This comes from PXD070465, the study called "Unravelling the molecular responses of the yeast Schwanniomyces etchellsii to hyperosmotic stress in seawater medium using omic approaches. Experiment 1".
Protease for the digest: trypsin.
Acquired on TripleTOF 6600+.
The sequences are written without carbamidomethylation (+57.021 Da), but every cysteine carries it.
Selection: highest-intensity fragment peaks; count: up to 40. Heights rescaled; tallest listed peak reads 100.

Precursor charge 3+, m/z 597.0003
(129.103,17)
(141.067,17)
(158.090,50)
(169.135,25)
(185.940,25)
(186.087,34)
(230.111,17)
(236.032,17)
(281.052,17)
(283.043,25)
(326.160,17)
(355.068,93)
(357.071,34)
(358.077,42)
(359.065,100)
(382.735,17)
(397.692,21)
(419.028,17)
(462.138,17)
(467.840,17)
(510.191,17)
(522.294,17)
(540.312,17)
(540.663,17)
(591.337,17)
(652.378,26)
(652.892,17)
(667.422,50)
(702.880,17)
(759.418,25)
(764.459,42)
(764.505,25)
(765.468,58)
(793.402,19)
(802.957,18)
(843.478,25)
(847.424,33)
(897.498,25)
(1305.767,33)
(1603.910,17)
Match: NASAAAPVELTPPPTKPK
Confidence in the match: 60%
Neutral mass: 1787.979 Da
Explained peaks:
m/z 129.10: y1-H2O
m/z 158.09: a2
m/z 186.09: b2
m/z 230.11: internal ASA
m/z 382.74: y7^2
m/z 652.38: y12^2
m/z 667.42: y6
m/z 764.46: y7
m/z 1603.91: y16